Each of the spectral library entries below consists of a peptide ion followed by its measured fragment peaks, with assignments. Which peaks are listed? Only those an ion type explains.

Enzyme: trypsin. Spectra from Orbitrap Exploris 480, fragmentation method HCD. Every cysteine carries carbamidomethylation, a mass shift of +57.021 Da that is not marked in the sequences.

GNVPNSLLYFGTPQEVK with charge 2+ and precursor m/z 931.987
129.102	323 y1-18
130.086	235 y1-17
136.076	194 immonium Y
147.113	434 y1
172.072	925 b2
246.181	218 y2
299.135	420 internal-PNS
311.171	485 internal-NVP
355.161	205 internal-PQE
412.219	327 internal-PNSL
525.304	227 internal-PNSLL
600.335	999 y5
758.404	582 y7
905.473	663 y8
1068.536	886 y9
1181.620	568 y10
1381.731	200 y12
1592.831	267 y14
Estimated confidence: high, 99%

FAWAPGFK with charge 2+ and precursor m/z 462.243
120.081	999 immonium F
129.102	120 y1-18
130.086	58 y1-17
147.113	105 y1
155.081	47 internal-PG
159.092	158 immonium W
191.118	236 a2
219.113	74 b2
230.129	21 internal-AW-28
258.125	38 internal-AW
294.182	52 y2
302.150	43 internal-PGF
344.675	19 y6-17^2
351.202	40 y3
373.187	17 internal-APGF
430.245	21 y4-18
448.255	463 y4
519.292	103 y5
705.371	100 y6
776.406	47 y7
Estimated confidence: high, 99%

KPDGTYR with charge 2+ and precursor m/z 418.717
112.087	191 immonium R-17
136.076	640 immonium Y
157.108	82 y1-18
158.092	163 y1-17
175.119	909 y1
226.155	90 b2
354.669	195 y6^2
496.252	525 y4
611.278	330 y5
708.331	999 y6
Estimated confidence: fairly high, 95%

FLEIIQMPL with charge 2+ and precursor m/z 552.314
120.081	177 immonium F
199.180	24 internal-II-28
201.105	12 internal-MP-28
215.139	33 internal-LE-28
227.175	23 internal-II
229.101	18 internal-MP
229.155	999 y2
232.112	17 internal-QM-28
233.165	157 a2
242.150	87 internal-IQ
243.134	89 internal-LE
260.107	26 internal-QM
261.160	182 b2
338.207	23 internal-LEI-18
355.234	54 internal-IIQ
356.217	59 internal-LEI
360.195	73 y3
373.192	24 internal-IQM
390.202	264 b3
469.302	16 internal-LEII
475.291	57 a4
484.277	33 internal-EIIQ
503.285	166 b4
588.375	17 a5
616.371	42 b5
744.434	23 b6
875.468	11 b7
Estimated confidence: fairly high, 95%